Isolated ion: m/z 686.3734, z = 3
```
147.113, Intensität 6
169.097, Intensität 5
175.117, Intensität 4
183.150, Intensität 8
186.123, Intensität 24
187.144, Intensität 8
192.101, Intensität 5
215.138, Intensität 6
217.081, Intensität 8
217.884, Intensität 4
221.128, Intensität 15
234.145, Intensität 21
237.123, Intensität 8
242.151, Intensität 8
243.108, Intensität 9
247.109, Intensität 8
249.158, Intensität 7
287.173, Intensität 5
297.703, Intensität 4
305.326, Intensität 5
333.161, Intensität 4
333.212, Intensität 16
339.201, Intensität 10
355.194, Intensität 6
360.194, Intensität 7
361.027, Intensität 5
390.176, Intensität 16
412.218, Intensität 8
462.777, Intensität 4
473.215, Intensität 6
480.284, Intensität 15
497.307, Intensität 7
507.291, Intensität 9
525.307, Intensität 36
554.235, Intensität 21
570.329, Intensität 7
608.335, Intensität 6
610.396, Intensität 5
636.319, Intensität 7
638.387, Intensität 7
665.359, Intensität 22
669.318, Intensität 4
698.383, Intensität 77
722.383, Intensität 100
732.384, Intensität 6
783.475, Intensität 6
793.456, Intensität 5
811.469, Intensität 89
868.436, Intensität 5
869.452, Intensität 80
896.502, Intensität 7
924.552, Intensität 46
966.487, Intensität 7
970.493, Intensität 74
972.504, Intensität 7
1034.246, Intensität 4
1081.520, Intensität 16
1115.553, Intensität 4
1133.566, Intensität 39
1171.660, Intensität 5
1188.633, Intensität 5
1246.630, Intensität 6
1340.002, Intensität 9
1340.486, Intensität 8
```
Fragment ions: 147.113 is y1, 186.123 is b1, 234.145 is y2, 242.151 is internal AGI, 243.108 is internal GGQ, 287.173 is b2, 333.212 is y3, 390.176 is internal FGGQ, 412.218 is internal PSVAG, 462.777 is b9^2+, 480.284 is y4, 525.307 is internal PSVAGI, 570.329 is b5, 608.335 is y5, 665.359 is y6, 698.383 is b7, 722.383 is y7, 783.475 is a8, 793.456 is b8-H2O, 811.469 is b8, 869.452 is y8, 924.552 is b9, 970.493 is y9, 1115.553 is y10-H2O, 1133.566 is y10, 1246.630 is y11
Rank 1: (+57.02)-KTPSVAGIIYTFGGQFVSK
Estimated confidence: uncertain
Runners-up: K(+57.02)TPSVAGIIYTFGGQFVSK (outside chance)
Protein: ATP citrate synthase (BJF96_g365, A0A2J8D2Y1)
Organism: Verticillium dahliae
Observed mass: 2056.098 Da

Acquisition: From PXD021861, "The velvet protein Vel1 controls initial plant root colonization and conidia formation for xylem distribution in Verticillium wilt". Species of origin: Verticillium dahliae JR2. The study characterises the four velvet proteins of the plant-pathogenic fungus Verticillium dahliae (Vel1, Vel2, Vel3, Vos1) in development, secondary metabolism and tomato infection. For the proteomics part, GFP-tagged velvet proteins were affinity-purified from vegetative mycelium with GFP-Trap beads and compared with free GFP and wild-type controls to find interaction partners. Digested with trypsin. Measurements were performed with Q Exactive HF as the instrument. Multiply charged fragments may be listed at their singly charged m/z, since the data were charge-deconvoluted.